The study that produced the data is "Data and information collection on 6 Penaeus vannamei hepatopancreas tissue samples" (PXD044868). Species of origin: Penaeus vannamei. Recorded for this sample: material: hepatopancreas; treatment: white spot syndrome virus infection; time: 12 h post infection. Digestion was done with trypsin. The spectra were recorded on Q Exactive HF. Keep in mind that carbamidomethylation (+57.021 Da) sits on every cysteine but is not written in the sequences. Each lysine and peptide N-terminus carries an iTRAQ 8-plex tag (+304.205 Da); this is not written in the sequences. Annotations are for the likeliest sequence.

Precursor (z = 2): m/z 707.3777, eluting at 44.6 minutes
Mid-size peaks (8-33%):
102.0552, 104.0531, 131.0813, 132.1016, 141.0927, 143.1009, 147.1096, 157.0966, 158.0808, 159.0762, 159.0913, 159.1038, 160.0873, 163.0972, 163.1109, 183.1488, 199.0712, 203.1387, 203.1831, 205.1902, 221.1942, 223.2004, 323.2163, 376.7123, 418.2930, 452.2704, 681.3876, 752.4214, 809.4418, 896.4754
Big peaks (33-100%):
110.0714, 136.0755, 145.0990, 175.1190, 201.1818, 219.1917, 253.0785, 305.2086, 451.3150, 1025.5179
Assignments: 132.10 y1 +L | 203.14 y2 +A | 681.39 b3 +FTQ | 752.42 b4 +A | 809.44 b5 +G | 896.48 b6 +S | 1025.52 b7 +E | 102.06 imm E
Best candidate: FTQAGSEVSAL (very likely)
Modifications: only the fixed ones; Chemical formula: C55[13C]7H100N15[15N]O21; Calculated monoisotopic mass: 1412.7454 Da; Matched intensity: 16%; Bonds covered: 7 of 10; Stretches of unproven order: F1-Q3, V8-S9